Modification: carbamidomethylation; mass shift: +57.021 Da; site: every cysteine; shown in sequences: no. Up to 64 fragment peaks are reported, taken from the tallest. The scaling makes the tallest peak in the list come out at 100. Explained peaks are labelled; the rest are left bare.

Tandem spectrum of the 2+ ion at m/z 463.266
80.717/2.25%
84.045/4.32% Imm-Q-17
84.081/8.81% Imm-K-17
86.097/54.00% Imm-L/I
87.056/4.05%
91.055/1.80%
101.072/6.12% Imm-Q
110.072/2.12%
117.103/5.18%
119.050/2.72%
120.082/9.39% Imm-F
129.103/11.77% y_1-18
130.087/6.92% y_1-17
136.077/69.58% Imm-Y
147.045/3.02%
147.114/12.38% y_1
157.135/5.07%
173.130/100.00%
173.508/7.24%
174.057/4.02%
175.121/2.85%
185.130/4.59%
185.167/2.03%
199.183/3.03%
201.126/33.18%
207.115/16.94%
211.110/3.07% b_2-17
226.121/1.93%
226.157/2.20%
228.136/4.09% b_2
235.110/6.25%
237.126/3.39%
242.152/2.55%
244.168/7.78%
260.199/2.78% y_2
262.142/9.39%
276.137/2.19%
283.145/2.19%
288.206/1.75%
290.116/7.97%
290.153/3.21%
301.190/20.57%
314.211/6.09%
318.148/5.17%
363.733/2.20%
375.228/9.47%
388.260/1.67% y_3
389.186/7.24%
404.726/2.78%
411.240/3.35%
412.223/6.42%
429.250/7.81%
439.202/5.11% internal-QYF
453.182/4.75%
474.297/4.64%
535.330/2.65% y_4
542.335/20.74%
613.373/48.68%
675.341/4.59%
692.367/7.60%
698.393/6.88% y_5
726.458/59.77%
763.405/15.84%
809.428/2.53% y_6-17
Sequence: VQYFQIK
Confidence in the match: 0.99
Also possible: none
Modified residues: none
Calculated monoisotopic mass: 924.5069 Da
Explained intensity: 30%
Bond coverage: 5 of 6
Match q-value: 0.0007
Protein match: Vacuolar aminopeptidase 1 (APE1, P14904)
Position in protein: 441-447
Species: Saccharomyces cerevisiae
Observed mass: 924.517 Da

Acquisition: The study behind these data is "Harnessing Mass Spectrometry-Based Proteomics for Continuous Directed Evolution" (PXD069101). The sample is from Saccharomyces cerevisiae. Digestion of the proteins employed trypsin. The experiment used HCD for fragmentation.